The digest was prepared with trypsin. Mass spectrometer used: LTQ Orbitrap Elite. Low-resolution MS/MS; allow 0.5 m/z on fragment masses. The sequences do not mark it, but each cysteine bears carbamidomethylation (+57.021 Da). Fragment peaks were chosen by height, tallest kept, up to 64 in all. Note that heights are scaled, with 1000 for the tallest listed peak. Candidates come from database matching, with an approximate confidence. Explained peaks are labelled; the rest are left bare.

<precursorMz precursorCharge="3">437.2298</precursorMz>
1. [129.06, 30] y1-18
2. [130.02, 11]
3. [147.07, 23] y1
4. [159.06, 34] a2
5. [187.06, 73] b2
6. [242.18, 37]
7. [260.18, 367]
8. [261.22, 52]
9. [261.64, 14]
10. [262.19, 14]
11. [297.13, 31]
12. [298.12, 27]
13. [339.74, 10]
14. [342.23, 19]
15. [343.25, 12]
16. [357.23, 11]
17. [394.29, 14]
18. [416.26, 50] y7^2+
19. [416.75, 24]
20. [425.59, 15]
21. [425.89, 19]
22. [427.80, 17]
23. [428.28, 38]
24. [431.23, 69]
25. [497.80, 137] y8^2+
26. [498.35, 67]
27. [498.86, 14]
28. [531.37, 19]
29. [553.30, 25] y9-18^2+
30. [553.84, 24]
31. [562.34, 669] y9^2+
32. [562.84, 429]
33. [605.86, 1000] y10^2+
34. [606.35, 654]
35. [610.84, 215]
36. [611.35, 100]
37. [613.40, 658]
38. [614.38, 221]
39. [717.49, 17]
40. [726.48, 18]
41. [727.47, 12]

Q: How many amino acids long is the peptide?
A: Number of residues: 11.

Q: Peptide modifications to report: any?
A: Negative.

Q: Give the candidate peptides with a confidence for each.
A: VSEYGTQLREK
Match probability: 0.99

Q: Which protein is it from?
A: Small ribosomal subunit protein uS4 (rpsD, A0A1E7YQU9), residues 50 to 60.

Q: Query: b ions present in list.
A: b2.

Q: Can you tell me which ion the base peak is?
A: What appears at m/z 605.86 is y10^2+, namely the last 10 residues (SEYGTQLREK), charge 2+.